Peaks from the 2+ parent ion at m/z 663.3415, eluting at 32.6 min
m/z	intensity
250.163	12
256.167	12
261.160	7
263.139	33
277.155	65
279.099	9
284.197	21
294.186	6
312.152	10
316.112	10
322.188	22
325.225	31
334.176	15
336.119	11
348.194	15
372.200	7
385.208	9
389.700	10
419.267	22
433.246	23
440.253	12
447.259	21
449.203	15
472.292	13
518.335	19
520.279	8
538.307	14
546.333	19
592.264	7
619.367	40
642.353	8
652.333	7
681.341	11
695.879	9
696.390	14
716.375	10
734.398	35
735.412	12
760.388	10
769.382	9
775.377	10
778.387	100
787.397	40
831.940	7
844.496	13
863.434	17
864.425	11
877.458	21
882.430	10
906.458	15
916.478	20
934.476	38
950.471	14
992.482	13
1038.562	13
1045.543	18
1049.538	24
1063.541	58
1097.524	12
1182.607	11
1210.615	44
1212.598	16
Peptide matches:
1. IYAEDPVKFFP (99%)
Modifications: none
Elemental formula: C66H92N12O17
Calculated monoisotopic mass: 1324.6703 Da
Backbone bonds with an ion: 8 of 10
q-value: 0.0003
Neutral mass: 1324.668 Da
Termini: one end was not made by the enzyme
Annotation: {"277.155": "b2", "1063.541": "b9", "1210.615": "b10", "263.139": "y2", "325.225": "int PVK", "1049.538": "y9", "916.478": "b8", "1045.543": "b9-H2O", "1212.598": "y10", "348.194": "b3", "538.307": "y4", "472.292": "int PVKF", "440.253": "int DPVK", "316.112": "int AED", "592.264": "b5"}

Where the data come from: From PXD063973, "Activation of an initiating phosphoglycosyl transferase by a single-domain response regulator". Sample from Myxococcus xanthus DK 1622. The sample: strain: DK1622 background; material: cells. enzyme=trypsin. Measured on Orbitrap Exploris 480 (HCD).